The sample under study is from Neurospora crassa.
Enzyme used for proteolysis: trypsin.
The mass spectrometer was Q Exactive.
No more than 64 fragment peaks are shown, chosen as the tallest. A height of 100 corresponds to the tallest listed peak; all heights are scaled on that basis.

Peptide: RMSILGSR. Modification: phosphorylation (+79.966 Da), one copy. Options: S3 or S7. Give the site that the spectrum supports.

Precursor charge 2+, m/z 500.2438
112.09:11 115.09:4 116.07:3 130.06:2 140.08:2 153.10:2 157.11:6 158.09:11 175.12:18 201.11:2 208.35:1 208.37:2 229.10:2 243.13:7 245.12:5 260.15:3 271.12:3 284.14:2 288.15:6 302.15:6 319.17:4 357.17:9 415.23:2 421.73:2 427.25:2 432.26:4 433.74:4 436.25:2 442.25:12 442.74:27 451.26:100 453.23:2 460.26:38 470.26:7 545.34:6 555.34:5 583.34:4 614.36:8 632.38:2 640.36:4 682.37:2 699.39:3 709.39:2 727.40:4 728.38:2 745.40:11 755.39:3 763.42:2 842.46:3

Site: S3. Peptide: RMS[Phospho]ILGSR. The signal assigned to y3 at 319.17, y4 at 432.26 and y5 at 545.34 is compatible with S3 and not with S7.

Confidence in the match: very strong
Explained peaks: {"R-NH3 immonium": 112.09, "y1-H2O": 157.11, "y1-NH3": 158.09, "y1": 175.12, "y2-NH3": 245.12, "a2": 260.15, "b2-NH3": 271.12, "b2": 288.15, "y3-NH3": 302.15, "y3": 319.17, "b3-H3PO4": 357.17, "y4-NH3": 415.23, "y4": 432.26, "prec-H3PO4^2+": 451.26, "b4-H3PO4": 470.26, "y5": 545.34, "b5-H3PO4": 583.34, "y6-H3PO4": 614.36, "b6-H3PO4": 640.36, "b7-H3PO4": 727.40, "y7-H3PO4": 745.40}